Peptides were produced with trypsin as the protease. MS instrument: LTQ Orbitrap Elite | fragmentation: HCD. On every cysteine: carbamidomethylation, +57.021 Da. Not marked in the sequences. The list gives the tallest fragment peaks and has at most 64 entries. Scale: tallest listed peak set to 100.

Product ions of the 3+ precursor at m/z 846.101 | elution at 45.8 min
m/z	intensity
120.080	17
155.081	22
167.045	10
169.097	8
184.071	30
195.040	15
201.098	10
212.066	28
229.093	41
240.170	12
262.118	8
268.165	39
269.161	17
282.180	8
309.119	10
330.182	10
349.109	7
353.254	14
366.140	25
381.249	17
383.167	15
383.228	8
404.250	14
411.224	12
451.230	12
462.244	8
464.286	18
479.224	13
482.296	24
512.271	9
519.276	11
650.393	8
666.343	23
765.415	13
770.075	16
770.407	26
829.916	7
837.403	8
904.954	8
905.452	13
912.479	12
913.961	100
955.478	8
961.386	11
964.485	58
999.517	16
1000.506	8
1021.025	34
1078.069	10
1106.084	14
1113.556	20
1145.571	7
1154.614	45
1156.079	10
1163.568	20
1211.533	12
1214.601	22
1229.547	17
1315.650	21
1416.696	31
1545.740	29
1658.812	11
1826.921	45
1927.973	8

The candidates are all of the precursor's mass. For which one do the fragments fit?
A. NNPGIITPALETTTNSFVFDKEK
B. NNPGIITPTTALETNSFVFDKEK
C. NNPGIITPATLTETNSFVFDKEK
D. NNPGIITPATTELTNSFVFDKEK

A, i.e. NNPGIITPALETTTNSFVFDKEK. Ion matches (b and y): 22 for A, 17 for B, 19 for C and 19 for D.

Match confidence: very strong
Labelled peaks: y3 at 404.250, y4 at 519.276, y5 at 666.343, y6 at 765.415, y7 at 912.479, y8 at 999.517, y9 at 1113.556, y10 at 1214.601, y11 at 1315.650, y12 at 1416.696, y13 at 1545.740, y14 at 1658.812, y14++ at 829.916, y16 at 1826.921, y16++ at 913.961, y17 at 1927.973, y17++ at 964.485, y18++ at 1021.025, y20++ at 1106.084, y21++ at 1154.614, y21+++ at 770.075, b2 at 229.093, b4 at 383.167, y16-H2O++ at 904.954, y16-NH3++ at 905.452, y17-H2O++ at 955.478, b2-NH3 at 212.066, b3-NH3 at 309.119, b4-NH3 at 366.140, b5-NH3 at 479.224, a2 at 201.098, PG internal at 155.081, PA internal at 169.097, PGI internal at 268.165, PAL internal at 282.180, PGII internal at 381.249, ITPA internal at 383.228, PALE internal at 411.224, PGIIT internal at 482.296, PALET internal at 512.271, F immonium at 120.080, y21+++ isotope at 770.407